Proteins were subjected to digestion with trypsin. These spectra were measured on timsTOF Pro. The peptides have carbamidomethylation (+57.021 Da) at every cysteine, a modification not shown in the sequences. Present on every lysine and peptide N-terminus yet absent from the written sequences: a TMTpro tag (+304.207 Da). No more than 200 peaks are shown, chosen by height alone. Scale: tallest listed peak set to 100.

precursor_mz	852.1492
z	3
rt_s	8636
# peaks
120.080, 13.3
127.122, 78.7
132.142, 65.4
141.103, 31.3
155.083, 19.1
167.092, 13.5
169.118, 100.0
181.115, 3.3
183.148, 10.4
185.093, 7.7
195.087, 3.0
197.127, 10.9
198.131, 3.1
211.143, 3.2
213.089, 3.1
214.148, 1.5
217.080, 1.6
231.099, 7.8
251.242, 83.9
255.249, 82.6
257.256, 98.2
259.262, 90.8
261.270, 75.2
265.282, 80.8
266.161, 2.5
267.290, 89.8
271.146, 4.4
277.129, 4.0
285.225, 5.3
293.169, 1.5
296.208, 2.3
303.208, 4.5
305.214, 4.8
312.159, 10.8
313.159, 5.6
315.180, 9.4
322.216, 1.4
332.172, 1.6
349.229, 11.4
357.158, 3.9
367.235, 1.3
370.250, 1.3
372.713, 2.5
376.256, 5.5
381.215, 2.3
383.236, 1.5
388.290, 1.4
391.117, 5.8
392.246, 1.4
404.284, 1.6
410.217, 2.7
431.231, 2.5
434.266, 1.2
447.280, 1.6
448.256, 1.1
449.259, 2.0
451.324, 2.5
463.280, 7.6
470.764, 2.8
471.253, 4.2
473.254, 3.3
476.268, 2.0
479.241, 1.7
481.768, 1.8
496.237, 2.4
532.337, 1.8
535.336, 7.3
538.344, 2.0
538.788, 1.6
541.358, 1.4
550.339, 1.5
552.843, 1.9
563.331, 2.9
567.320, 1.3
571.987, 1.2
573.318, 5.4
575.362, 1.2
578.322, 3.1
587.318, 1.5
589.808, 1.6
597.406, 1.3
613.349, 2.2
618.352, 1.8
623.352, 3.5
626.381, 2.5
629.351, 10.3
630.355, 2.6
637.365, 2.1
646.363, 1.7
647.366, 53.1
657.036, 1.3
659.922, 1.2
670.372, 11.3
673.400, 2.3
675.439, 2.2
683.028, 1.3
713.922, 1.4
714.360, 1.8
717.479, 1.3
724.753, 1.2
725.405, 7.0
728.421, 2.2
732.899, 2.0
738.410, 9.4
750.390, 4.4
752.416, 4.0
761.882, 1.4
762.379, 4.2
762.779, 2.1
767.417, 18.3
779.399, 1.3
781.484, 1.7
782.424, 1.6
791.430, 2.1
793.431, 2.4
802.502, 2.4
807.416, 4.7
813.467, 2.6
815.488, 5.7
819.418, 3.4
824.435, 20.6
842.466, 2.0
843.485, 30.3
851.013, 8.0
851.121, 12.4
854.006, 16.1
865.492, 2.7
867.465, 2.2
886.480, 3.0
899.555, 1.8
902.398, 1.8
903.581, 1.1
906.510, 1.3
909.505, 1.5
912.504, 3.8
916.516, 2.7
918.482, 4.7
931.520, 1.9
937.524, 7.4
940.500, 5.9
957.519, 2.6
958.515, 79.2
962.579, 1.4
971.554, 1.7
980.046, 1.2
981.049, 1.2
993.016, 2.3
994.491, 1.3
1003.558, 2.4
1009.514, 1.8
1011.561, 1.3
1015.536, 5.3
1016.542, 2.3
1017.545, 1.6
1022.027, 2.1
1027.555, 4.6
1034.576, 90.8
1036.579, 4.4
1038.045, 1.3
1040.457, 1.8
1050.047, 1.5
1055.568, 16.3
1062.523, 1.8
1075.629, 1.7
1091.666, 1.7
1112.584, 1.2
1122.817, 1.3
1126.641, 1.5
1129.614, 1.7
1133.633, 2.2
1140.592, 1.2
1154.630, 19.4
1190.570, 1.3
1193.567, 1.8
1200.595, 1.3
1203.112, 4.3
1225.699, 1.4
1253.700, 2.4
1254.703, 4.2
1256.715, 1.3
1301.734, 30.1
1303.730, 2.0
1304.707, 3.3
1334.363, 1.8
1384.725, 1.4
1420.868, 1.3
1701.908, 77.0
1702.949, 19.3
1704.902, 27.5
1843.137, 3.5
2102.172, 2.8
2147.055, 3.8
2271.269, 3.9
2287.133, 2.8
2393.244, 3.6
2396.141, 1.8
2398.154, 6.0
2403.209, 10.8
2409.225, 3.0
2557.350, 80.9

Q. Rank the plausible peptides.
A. ASPSPVDPVVPAVPIGPPPPGFR
Reliability: 0.99

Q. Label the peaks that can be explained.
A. 476.268 is y4; 573.318 is y5; 670.372 is y6; 767.417 is y7; 824.435 is y8; 937.524 is y9; 1034.576 is y10; 1133.633 is y11; 567.320 is y11++; 1301.734 is y13; 376.256 is b1; 463.280 is b2; 647.366 is b4; 843.485 is b6; 958.515 is b7; 1055.568 is b8; 1154.630 is b9; 1253.700 is b10; 750.390 is y7-NH3; 807.416 is y8-NH3; 629.351 is b4-H2O; 940.500 is b7-H2O; 532.337 is a3; 815.488 is a6; 1126.641 is a9; 367.235 is int(VVPA); 381.215 is int(PSPV); 496.237 is int(PSPVD); 120.080 is immonium F; 305.214 is intact tag; 127.122 is reporter ion; 132.142 is reporter ion; 630.355 is b4-H2O iso1

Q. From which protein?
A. Pyruvate carboxylase (Pc, A0A8C2LM04), residues 521 to 543.

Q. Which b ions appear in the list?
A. b1, b2, b4, b6, b7, b8, b9 and b10.